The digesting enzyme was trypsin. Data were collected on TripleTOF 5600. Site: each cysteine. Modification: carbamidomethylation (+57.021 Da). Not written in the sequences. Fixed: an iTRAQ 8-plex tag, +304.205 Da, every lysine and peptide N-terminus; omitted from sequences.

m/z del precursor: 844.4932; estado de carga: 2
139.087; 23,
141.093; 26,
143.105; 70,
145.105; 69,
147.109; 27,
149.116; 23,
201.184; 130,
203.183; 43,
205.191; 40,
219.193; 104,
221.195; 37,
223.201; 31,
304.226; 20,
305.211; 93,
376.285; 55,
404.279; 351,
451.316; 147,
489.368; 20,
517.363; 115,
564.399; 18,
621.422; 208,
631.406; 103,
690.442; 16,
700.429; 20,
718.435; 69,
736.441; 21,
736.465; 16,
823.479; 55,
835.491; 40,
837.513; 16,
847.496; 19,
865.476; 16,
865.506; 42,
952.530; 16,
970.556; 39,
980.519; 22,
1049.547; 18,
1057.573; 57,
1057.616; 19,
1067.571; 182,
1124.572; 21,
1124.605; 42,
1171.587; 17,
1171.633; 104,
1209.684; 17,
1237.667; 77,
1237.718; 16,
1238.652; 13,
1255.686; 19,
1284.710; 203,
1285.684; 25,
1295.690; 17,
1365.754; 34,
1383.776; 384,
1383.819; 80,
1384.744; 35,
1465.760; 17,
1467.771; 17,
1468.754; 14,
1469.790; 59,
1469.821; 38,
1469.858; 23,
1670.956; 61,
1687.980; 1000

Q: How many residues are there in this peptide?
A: Peptide length = 10 residues.

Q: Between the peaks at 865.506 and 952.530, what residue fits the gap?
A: A residue mass of 87.032, that of serine (S), matches the observed gap of 87.024.

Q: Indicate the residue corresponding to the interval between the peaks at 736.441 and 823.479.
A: A difference of 87.038 is observed; it matches serine (S), residue mass 87.032.

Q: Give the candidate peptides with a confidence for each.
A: {"VLNSFSDGLK": "firm, 99%"}

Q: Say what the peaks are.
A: {"intact tag": 305.211, "a1": 376.285, "b1": 404.279, "y1": 451.316, "a2": 489.368, "b2": 517.363, "y2": 564.399, "y3": 621.422, "b3": 631.406, "a4": 690.442, "b4-H2O": 700.429, "b4": 718.435, "y4": 736.441, "y5": 823.479, "precursor-H2O++": 835.491, "a5": 837.513, "b5-H2O": 847.496, "b5": 865.506, "b6": 952.530, "y6": 970.556, "b7-H2O": 1049.547, "y7": 1057.573, "b7": 1067.571, "y8": 1171.633, "b9": 1237.667, "y9": 1284.710, "precursor": 1687.980}

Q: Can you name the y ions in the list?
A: y1, y2, y3, y4, y5, y6, y7, y8 and y9.

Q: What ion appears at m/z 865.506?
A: Ion: b5. m/z: 865.506. Corresponds to the first 5 residues (VLNSF), charge 1+.